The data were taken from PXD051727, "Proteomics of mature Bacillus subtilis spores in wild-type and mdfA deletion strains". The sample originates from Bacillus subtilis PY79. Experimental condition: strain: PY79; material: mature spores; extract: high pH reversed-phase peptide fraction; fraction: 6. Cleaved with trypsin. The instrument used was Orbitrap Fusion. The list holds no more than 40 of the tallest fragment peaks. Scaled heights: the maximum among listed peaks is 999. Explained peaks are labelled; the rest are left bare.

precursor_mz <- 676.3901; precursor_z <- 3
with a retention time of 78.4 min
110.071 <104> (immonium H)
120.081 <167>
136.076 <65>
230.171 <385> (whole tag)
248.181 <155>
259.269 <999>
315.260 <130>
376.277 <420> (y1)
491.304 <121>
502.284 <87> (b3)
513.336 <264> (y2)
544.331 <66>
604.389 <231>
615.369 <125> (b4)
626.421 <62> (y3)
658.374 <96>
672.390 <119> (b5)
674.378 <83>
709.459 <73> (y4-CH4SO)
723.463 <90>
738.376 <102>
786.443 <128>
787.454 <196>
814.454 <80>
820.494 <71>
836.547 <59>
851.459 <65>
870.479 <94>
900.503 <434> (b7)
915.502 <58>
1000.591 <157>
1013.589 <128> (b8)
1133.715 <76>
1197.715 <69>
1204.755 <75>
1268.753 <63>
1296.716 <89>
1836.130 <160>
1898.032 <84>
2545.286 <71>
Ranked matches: {"(+229.16)-SNAIGLDIIQM(+15.99)IHK(+229.16)": 0.90}
Chemical formula: C84[13C]8H157N21[15N]2O25S
Calculated monoisotopic mass: 2026.1651 Da
Precursor mass error: -8.2 ppm
Taxon: Bacillus subtilis
Order taken from the database: S1-A3, L6-D7, I9-M11